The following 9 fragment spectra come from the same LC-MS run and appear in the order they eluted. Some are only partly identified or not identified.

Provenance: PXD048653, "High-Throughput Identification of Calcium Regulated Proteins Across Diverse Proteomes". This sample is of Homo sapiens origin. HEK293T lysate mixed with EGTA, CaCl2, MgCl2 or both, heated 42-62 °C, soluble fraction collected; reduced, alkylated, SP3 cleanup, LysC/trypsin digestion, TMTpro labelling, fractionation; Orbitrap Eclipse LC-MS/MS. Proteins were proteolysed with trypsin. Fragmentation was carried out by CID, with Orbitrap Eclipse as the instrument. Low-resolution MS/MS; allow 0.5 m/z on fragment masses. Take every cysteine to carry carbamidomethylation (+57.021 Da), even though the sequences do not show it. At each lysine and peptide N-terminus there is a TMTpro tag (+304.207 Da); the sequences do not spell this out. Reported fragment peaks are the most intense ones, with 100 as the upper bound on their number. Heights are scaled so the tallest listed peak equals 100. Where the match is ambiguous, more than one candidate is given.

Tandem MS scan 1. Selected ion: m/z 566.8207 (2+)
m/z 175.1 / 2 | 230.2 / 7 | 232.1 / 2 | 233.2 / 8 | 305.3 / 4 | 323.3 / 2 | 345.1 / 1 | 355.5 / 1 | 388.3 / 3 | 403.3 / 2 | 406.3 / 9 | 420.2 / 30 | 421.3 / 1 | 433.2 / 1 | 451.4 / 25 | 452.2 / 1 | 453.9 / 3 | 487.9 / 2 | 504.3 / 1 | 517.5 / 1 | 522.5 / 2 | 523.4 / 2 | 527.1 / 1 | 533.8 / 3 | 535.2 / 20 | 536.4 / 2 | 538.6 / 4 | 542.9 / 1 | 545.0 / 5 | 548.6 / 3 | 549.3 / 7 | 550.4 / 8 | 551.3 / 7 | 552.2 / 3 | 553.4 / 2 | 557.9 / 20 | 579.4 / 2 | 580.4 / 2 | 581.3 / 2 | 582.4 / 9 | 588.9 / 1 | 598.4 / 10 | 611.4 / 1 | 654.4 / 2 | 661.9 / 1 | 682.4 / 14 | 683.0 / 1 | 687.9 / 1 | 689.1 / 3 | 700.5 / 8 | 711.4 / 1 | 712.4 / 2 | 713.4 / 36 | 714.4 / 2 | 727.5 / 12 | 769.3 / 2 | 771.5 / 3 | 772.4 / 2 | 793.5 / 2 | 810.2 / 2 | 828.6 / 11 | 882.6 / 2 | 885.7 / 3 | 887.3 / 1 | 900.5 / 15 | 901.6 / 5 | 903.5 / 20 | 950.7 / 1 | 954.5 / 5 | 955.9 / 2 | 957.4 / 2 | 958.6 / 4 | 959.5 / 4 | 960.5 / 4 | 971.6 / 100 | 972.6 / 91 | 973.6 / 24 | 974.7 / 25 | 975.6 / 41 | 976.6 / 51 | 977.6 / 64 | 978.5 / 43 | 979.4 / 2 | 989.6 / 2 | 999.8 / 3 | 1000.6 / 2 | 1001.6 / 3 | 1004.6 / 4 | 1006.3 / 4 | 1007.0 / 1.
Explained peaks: nothing assigned
Proposed peptide: not identified

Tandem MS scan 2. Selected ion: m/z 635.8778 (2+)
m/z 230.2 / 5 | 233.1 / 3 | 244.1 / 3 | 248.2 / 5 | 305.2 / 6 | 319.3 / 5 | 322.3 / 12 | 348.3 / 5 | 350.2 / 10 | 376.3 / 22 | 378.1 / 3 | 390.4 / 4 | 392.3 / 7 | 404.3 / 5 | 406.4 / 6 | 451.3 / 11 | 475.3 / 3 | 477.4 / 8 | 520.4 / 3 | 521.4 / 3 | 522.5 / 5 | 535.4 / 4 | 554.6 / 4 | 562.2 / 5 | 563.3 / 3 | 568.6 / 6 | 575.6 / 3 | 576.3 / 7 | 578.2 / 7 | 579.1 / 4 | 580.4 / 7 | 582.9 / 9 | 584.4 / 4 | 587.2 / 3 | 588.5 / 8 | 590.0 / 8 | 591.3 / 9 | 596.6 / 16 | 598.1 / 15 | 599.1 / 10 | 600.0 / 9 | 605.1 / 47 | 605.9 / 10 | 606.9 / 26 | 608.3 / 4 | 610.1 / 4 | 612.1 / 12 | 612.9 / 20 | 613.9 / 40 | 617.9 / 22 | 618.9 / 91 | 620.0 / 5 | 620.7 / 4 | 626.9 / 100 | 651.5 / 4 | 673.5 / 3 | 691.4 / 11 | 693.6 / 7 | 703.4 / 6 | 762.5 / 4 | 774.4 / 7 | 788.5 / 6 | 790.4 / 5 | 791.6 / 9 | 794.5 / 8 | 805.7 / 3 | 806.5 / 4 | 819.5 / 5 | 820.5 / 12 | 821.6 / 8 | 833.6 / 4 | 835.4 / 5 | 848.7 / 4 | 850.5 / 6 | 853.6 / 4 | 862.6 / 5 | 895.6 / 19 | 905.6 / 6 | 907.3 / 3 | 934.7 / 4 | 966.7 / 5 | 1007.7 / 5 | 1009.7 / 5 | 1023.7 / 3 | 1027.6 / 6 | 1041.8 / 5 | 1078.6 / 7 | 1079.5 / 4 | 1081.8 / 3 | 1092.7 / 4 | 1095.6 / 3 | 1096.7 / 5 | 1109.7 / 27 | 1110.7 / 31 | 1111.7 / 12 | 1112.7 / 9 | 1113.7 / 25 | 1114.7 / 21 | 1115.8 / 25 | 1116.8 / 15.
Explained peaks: nothing assigned
Proposed peptide: no reliable match

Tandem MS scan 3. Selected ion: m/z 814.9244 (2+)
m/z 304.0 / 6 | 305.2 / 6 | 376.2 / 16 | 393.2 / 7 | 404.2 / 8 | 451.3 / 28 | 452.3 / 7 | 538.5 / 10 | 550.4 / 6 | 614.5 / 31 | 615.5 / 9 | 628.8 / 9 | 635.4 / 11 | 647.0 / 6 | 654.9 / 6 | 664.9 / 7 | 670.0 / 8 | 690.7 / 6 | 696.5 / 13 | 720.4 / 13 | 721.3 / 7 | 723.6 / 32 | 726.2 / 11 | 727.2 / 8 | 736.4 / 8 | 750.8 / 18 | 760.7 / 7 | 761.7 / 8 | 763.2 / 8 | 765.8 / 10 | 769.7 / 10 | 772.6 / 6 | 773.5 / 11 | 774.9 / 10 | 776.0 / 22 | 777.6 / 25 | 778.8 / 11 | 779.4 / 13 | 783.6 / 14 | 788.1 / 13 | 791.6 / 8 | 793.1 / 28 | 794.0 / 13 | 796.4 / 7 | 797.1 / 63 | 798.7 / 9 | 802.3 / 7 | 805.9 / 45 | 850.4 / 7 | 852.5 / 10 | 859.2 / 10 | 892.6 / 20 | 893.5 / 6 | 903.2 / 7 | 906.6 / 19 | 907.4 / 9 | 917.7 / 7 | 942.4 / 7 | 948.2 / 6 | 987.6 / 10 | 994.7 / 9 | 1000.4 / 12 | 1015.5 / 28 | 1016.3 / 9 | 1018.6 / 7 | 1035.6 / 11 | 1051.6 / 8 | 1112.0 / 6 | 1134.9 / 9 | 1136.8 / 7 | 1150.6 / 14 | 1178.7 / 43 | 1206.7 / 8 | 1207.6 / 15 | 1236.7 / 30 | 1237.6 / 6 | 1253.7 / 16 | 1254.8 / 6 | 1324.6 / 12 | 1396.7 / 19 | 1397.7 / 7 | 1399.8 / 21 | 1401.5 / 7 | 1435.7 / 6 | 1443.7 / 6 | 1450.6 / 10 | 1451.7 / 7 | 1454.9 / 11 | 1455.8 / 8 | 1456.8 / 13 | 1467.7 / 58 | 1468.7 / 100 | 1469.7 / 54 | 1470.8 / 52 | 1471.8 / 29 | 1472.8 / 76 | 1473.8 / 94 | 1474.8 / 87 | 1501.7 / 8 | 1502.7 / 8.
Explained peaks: nothing assigned
Proposed peptide: not identified

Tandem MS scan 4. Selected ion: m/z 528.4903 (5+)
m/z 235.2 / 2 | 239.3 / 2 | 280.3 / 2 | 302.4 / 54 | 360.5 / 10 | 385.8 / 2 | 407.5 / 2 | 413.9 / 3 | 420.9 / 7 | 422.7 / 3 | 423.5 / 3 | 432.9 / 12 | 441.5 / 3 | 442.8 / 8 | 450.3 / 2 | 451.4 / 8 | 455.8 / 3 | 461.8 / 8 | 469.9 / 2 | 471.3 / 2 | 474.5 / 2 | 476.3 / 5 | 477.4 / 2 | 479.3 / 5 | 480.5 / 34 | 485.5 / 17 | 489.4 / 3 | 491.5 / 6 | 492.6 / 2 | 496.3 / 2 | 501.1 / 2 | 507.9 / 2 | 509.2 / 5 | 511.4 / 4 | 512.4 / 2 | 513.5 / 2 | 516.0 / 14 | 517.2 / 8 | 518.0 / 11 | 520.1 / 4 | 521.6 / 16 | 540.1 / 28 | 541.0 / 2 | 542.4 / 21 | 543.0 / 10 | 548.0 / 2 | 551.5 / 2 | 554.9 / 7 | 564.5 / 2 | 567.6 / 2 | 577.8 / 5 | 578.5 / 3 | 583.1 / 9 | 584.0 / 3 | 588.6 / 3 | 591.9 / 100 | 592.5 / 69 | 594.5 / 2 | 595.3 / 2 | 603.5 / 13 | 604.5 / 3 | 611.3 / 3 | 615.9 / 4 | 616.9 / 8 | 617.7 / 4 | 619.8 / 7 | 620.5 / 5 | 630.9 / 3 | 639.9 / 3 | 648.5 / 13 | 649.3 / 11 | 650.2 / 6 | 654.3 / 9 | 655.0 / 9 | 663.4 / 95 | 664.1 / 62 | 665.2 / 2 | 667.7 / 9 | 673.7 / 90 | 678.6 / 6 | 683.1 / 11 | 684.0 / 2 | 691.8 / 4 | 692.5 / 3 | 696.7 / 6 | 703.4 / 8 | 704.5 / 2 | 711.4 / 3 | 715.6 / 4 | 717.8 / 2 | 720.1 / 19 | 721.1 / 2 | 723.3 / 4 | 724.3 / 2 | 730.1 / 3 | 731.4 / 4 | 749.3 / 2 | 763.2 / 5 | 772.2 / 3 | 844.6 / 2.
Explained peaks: nothing assigned
Proposed peptide: no peptide assigned

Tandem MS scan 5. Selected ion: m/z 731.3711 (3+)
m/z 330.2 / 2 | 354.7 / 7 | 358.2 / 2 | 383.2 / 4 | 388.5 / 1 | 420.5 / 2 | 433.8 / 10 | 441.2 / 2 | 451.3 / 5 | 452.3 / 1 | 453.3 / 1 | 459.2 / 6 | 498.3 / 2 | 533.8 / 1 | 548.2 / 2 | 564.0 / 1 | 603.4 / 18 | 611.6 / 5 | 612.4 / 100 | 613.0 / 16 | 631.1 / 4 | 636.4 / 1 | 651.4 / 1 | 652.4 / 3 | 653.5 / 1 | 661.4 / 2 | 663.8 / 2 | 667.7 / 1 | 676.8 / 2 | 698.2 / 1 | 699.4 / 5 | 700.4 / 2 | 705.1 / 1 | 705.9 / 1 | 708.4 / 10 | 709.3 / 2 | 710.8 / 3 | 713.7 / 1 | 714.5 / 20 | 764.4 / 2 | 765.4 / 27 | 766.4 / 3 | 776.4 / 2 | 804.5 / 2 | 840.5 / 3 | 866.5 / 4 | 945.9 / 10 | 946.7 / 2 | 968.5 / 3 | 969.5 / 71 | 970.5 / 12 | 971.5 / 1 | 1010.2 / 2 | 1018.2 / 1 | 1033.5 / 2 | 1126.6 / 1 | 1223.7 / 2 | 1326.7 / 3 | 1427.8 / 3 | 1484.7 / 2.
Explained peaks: nothing assigned
Proposed peptide: unknown

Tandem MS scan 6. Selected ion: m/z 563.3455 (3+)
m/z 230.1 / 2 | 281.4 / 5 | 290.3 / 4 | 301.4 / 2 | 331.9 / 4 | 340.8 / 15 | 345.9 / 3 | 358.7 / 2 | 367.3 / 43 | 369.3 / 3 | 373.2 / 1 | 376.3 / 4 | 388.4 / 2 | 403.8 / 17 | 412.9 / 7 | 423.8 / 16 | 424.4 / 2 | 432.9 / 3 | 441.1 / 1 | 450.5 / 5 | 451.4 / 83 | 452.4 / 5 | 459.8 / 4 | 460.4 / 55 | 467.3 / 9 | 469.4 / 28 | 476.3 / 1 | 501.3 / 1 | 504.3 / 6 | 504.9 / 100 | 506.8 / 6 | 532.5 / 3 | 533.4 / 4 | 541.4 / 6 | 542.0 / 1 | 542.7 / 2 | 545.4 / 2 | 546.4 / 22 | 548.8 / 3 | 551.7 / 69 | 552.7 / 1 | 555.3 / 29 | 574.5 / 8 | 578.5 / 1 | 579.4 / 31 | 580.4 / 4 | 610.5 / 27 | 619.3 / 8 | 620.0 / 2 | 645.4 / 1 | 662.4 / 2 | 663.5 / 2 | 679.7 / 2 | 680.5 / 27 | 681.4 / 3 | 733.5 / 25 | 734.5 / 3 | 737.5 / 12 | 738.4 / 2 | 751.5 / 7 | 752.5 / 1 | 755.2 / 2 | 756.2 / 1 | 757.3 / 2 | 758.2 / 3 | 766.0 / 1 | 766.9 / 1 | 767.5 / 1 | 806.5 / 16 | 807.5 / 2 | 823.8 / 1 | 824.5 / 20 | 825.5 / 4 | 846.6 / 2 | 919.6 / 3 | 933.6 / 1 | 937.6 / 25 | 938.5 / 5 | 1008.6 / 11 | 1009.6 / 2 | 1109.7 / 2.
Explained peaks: nothing assigned
Proposed peptide: unidentified

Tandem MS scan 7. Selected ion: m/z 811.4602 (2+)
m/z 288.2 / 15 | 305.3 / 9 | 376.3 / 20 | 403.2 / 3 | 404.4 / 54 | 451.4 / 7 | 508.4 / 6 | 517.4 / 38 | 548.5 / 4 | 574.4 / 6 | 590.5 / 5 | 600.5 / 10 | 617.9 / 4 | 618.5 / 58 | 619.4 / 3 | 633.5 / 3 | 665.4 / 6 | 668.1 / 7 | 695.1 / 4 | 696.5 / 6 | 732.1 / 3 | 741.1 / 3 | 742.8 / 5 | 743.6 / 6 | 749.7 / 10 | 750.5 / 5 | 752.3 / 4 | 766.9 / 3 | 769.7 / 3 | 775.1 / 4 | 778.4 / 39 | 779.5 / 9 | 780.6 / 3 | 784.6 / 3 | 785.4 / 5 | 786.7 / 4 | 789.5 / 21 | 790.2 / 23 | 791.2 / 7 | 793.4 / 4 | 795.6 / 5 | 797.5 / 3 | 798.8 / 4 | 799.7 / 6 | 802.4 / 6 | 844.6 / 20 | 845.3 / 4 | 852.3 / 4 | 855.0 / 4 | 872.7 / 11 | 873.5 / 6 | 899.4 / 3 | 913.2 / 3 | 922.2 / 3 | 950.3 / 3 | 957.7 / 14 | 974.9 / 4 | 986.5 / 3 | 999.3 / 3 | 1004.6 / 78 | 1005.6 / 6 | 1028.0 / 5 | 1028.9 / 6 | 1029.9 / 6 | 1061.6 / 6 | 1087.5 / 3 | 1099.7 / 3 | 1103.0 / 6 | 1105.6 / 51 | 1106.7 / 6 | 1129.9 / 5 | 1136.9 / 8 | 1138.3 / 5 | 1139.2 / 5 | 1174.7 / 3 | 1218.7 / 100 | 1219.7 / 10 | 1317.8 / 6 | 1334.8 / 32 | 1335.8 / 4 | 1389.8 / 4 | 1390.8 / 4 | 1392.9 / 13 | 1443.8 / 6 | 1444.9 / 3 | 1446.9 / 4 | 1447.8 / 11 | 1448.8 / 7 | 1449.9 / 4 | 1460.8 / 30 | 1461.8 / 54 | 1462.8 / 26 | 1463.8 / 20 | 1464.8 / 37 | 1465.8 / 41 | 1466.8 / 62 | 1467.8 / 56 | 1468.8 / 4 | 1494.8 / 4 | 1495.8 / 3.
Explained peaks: nothing assigned
Proposed peptide: no peptide assigned

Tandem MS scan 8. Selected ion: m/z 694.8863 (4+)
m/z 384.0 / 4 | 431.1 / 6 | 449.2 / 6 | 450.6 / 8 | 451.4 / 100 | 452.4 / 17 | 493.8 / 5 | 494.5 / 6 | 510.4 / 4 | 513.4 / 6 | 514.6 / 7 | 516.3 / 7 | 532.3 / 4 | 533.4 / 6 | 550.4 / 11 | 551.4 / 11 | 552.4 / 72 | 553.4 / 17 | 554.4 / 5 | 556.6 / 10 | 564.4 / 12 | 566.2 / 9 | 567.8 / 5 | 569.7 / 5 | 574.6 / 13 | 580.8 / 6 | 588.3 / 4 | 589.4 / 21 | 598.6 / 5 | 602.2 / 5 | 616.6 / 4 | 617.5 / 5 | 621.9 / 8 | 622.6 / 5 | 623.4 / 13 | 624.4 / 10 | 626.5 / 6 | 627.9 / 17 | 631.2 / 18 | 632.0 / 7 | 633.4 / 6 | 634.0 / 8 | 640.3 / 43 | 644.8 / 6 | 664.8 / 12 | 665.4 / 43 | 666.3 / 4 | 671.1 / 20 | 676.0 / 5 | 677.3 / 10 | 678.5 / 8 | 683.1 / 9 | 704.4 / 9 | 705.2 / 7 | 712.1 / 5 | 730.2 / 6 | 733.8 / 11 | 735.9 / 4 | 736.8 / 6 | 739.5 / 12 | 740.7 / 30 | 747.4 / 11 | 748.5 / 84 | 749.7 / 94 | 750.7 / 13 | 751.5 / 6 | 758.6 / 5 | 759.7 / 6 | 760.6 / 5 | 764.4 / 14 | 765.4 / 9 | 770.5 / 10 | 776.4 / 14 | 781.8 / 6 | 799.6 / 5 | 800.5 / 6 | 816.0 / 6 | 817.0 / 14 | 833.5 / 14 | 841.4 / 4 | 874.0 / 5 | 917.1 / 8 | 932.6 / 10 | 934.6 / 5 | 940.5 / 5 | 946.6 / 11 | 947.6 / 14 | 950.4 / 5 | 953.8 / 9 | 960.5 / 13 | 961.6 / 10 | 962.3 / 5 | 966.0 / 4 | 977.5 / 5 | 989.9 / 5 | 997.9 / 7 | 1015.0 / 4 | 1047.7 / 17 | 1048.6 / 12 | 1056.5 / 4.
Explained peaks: nothing assigned
Proposed peptide: no reliable match

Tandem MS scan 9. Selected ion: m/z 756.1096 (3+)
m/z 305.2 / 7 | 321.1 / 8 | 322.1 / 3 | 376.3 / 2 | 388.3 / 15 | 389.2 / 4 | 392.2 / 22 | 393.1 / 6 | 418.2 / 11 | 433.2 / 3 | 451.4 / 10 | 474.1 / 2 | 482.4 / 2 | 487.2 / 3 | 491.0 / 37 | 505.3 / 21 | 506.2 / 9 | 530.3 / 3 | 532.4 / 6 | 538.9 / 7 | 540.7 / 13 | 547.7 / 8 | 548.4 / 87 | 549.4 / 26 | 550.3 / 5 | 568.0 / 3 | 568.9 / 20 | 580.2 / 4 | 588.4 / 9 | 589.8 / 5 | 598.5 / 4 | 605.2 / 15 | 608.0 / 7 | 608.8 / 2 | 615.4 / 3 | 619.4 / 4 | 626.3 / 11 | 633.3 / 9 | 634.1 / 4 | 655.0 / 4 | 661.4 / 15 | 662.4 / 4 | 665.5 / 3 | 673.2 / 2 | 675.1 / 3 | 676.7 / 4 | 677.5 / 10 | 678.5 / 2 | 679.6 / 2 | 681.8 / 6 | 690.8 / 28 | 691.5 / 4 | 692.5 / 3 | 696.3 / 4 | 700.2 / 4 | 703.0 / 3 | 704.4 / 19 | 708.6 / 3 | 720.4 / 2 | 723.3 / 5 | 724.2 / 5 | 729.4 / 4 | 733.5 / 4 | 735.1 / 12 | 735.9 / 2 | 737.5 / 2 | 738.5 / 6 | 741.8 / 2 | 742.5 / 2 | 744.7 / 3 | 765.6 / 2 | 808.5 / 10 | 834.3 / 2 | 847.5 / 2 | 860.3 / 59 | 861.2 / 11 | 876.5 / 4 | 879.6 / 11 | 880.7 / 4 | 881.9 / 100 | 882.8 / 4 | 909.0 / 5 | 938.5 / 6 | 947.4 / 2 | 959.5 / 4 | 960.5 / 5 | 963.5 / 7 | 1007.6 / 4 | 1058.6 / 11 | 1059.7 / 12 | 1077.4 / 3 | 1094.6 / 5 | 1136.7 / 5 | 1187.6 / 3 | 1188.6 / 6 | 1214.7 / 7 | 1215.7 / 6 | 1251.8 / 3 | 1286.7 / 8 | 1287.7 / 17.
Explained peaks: nothing assigned
Proposed peptide: no confident match